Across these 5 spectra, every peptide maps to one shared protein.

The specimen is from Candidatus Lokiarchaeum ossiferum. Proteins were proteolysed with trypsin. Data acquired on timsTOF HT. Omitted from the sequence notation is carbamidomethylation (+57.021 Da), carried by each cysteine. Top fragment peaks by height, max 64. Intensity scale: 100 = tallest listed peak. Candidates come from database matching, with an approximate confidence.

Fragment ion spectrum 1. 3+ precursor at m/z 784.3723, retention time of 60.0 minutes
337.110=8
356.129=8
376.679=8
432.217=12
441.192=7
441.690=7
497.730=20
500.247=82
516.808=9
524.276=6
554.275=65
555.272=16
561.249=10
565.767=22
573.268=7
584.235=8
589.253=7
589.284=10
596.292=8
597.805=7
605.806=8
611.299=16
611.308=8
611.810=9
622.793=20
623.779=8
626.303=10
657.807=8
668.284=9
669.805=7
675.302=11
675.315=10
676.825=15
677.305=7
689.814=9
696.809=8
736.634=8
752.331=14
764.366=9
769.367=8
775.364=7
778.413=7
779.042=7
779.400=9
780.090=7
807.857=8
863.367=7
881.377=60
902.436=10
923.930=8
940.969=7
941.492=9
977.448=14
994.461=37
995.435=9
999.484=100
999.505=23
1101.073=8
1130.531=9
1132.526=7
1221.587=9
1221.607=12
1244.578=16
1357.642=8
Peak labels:
432.217 y3
500.247 y8++
565.767 y9++
589.284 b5
622.793 y10++
675.302 y5
752.331 b6
863.367 b7-H2O
881.377 b7
902.436 y7
977.448 b8-NH3
994.461 b8
999.484 y8
1130.531 y9
1221.587 b10
1244.578 y10
1357.642 y11
Assignment: QQNAFYEILNMPNLNEEQR (0.99)

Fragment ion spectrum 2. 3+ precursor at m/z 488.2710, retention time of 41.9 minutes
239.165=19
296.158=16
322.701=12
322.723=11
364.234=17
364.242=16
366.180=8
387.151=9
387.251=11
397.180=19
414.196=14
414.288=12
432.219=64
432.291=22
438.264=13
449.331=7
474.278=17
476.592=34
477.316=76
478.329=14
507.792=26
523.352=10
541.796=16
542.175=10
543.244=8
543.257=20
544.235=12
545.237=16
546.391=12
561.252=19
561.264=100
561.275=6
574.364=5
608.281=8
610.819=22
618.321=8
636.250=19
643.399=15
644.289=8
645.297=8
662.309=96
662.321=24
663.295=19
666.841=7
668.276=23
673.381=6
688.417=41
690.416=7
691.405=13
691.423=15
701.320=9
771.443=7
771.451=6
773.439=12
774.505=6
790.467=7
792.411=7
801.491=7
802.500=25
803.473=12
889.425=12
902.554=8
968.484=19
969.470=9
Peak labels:
239.165 b4++
364.234 b3
387.151 internal EEQ
432.219 y3
477.316 b4
507.792 b9-NH3++
543.257 y4-H2O
544.235 y4-NH3
561.264 y4
574.364 b5
644.289 y5-H2O
662.309 y5
666.841 y11-NH3++
688.417 b6
801.491 b7
889.425 y7
902.554 b8
968.484 y8-H2O
969.470 y8-NH3
Assignment: ILHLPNLTEEQR (0.99)

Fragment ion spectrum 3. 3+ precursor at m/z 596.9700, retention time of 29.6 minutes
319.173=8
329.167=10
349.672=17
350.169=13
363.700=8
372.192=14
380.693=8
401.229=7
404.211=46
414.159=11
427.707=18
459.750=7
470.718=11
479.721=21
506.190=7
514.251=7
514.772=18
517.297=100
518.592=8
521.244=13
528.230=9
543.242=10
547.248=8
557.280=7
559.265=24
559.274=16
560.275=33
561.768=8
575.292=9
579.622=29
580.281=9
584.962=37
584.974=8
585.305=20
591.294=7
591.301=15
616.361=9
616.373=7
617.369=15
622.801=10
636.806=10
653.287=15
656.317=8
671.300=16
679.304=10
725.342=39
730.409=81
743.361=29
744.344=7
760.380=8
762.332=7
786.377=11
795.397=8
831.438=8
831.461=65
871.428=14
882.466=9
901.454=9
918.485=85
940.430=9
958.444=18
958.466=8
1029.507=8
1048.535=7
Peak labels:
404.211 y4
427.707 b8-NH3++
459.750 y9++
470.718 b9-H2O++
479.721 b9++
514.772 y10-H2O++
517.297 y5
521.244 b10-H2O++
559.274 b5
591.294 precursor-NH3+++
616.361 y6
636.806 b12++
656.317 b6
725.342 b7-H2O
730.409 y7
743.361 b7
786.377 b15++
831.461 y8
871.428 b8
901.454 y9-NH3
918.485 y9
940.430 b9-H2O
958.444 b9
1029.507 y10-NH3
Assignment: SLKDDPSQSTNVLGEAK (0.99)

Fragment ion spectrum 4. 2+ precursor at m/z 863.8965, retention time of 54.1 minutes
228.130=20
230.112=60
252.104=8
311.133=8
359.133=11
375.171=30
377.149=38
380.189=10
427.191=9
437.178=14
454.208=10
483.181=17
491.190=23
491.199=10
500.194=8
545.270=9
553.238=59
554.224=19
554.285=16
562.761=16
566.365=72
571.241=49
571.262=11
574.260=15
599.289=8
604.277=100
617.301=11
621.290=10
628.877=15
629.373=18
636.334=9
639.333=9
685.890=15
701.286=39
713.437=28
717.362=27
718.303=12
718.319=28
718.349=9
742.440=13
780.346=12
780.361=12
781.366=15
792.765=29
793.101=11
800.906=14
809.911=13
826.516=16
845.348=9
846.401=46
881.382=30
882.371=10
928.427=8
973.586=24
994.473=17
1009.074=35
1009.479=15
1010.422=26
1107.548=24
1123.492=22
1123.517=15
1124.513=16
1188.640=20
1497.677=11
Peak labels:
230.112 y2
375.171 internal LNM(ox)
377.149 y3
427.191 y4-CH4SO
483.181 b4-NH3
491.190 y4
553.238 b5-H2O
554.224 b5-NH3
571.241 b5
604.277 y5
701.286 b6-NH3
717.362 y6
718.319 b6
846.401 y7
881.382 b7
1009.479 y8
1010.422 b8
1123.517 b9
1124.513 b9 13C
1497.677 b12
Assignment: EQQNAFYEILNM(ox)PN (0.99)

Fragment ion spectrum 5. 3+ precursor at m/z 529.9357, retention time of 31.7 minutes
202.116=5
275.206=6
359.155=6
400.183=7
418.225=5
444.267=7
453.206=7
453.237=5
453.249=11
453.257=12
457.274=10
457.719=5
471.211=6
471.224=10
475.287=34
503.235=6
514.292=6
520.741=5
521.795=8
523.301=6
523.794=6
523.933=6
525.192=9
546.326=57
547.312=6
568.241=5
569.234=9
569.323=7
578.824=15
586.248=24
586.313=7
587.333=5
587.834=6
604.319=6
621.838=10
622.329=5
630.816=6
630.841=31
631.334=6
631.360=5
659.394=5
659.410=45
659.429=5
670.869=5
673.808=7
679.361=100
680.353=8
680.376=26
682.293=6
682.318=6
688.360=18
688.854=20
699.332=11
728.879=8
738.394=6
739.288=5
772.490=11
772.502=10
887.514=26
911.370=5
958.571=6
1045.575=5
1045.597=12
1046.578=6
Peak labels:
275.206 y2
400.183 internal PSQS
444.267 y8++
453.249 y13+++
457.274 y4-H2O
471.224 internal PSQSA
475.287 y4
514.292 y10-H2O++
523.301 y10++
523.933 precursor-H2O+++
525.192 b5-H2O
546.326 y5
578.824 y11-NH3++
586.248 internal PSQSAN(deam)
587.333 y11++
587.834 y11++ 13C
621.838 y12-H2O++
622.329 y12-NH3++
630.841 y12++
659.410 y6
670.869 y13-NH3++
679.361 y13++
772.490 y7
887.514 y8
911.370 b9-H2O
958.571 y9
1045.597 y10
Assignment: DDPSQSAN(deam)LLAEAKK (0.99)

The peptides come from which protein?
Immunoglobulin G-binding protein A (spa, P38507, Staphylococcus aureus).

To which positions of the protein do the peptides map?
SLKDDPSQSTNVLGEAK (128-144), EQQNAFYEILNMPN (161-174), QQNAFYEILNMPNLNEEQR (162-180), DDPSQSANLLAEAKK (189-203), ILHLPNLTEEQR (285-296).

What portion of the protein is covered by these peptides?
Residues covered: 64; residues in the protein: 508; coverage: 13%.